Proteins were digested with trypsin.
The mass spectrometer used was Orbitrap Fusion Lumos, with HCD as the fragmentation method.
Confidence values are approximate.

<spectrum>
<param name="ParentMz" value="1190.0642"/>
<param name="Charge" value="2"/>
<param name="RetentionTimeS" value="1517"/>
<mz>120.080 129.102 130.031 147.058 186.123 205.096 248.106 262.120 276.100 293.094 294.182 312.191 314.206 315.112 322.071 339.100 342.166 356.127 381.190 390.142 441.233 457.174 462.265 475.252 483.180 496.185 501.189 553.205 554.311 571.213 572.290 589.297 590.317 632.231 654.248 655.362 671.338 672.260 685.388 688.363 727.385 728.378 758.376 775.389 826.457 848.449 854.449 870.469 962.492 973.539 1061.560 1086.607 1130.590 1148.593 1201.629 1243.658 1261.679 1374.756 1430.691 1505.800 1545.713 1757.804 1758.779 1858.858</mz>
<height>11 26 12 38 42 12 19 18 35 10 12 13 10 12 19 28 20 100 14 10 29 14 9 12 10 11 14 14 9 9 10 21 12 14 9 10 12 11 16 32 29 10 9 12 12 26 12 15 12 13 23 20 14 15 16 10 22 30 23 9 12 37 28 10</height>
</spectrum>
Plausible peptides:
#1 STGKPTLYNVSLIMSDTGGTC(+71.04)Y (prob. 70%)
#2 something unlisted (prob. 30%)
Peak labels: 294.182 internal PTL-H2O | 312.191 internal PTL | 314.206 internal SLI | 356.127 y2 | 390.142 internal GGTC(+71.04) | 457.174 y3 | 475.252 internal PTLY | 496.185 y4-H2O | 553.205 y5-H2O | 571.213 y5 | 589.297 internal PTLYN | 654.248 y6-H2O | 672.260 y6 | 685.388 b7 | 688.363 internal PTLYNV | 848.449 b8 | 962.492 b9 | 1061.560 b10 | 1130.590 b11-H2O | 1148.593 b11 | 1243.658 b12-H2O | 1261.679 b12 | 1374.756 b13 | 1505.800 b14